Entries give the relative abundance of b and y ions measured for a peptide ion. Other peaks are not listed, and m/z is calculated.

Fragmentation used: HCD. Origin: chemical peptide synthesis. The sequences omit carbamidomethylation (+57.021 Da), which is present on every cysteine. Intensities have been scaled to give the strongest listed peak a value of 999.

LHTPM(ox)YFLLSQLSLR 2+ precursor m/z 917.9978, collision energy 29
"175.119","60" y1
"251.150","999" b2
"288.203","10" y2
"352.198","799" b3
"375.235","40" y3
"488.319","30" y4
"596.286","10" b5
"616.378","30" y5
"703.410","120" y6
"742.403","120" y12^2
"759.349","20" b6
"792.926","80" y13^2
"816.494","100" y7
"861.456","40" y14^2
"929.578","110" y8
"1076.646","110" y9
"1239.710","110" y10
"1386.745","20" y11
"1483.798","400" y12
"1584.845","110" y13

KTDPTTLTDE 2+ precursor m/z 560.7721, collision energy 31
"148.060","629" y1
"230.150","40" b2
"263.087","999" y2
"345.177","300" b3
"364.135","310" y3
"379.208","20" b7^2
"429.732","70" b8^2
"477.219","70" y4
"543.277","150" b5
"578.267","30" y5
"644.325","370" b6
"757.409","460" b7
"776.367","40" y7
"858.457","290" b8
"973.484","270" b9

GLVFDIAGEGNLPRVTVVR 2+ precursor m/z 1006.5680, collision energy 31
"175.119","416" y1
"270.181","166" b3
"555.841","333" y10^2
"740.933","999" y14^2

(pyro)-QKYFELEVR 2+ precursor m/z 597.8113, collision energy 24
"175.119","240" y1
"240.134","809" b2
"274.187","519" y2
"403.198","400" b3
"403.230","220" y3
"478.248","110" y7^2
"516.314","729" y4
"542.295","20" y8^2
"550.266","440" b4
"645.357","939" y5
"679.309","320" b5
"792.425","999" y6
"921.435","190" b7
"955.488","799" y7
"1020.504","80" b8

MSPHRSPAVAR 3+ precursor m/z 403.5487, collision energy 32
"175.119","200" y1
"219.080","90" b2
"246.156","50" y2
"257.161","30" y5^2
"345.224","70" y3
"378.727","180" y7^2
"416.262","60" y4
"447.257","669" y8^2
"495.783","999" y9^2
"513.314","110" y5
"539.299","480" y10^2
"600.346","120" y6
"756.448","10" y7

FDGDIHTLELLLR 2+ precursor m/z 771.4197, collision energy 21
"175.119","80" y1
"263.103","30" b2
"288.203","40" y2
"401.287","40" y3
"435.151","160" b4
"497.806","160" y8^2
"514.371","110" y4
"548.235","140" b5
"554.348","270" y9^2
"611.861","50" y10^2
"640.372","999" y11^2
"643.414","120" y5
"685.294","220" b6
"697.886","90" y12^2
"756.498","160" y6
"786.342","100" b7
"857.545","350" y7
"899.426","90" b8
"994.604","430" y8
"1028.468","80" b9
"1107.688","100" y9
"1141.552","50" b10
"1254.636","60" b11
"1279.737","30" y11
"1367.721","40" b12

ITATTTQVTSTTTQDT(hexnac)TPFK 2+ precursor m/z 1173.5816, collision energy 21
"147.113","40" y1
"391.234","999" y3
"488.271","110" b5
"492.282","290" y4
"717.378","290" b7
"816.446","719" b8
"911.436","130" y6
"917.494","390" b9
"1004.526","140" b10
"1039.494","150" y7
"1105.573","140" b11
"1140.542","200" y8
"1241.590","150" y9
"1342.637","50" y10
"1429.669","140" y11
"1435.728","130" b14
"1530.717","250" y12
"1550.754","50" b15
"1629.785","70" y13